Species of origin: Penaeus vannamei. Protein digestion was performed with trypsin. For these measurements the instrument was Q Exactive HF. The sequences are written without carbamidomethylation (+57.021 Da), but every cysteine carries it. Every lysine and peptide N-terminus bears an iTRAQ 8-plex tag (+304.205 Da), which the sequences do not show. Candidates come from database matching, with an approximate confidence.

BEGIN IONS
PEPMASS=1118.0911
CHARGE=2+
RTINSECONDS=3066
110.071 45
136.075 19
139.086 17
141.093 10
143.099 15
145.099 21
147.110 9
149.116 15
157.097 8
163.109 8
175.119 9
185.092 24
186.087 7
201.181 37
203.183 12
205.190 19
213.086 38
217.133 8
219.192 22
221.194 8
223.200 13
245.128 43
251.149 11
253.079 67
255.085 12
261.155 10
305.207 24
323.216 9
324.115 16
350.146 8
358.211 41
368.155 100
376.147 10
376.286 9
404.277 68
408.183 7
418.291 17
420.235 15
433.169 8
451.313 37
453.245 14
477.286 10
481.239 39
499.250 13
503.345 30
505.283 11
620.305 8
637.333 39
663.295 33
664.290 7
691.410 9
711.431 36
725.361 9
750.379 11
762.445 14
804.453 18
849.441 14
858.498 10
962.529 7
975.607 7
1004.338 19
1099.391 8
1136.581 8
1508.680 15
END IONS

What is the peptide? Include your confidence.
VVWDMEQGQFPYK
Probability correct: 0.99

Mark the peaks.
404.277 -> b1, 451.313 -> y1, 711.431 -> y3, 503.345 -> b2, 136.075 -> imm(Y), 804.453 -> b4, 858.498 -> y4, 376.286 -> a1

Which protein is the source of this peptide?
Nicastrin (C7M84_005693, A0A423TH14), residues 340 to 352.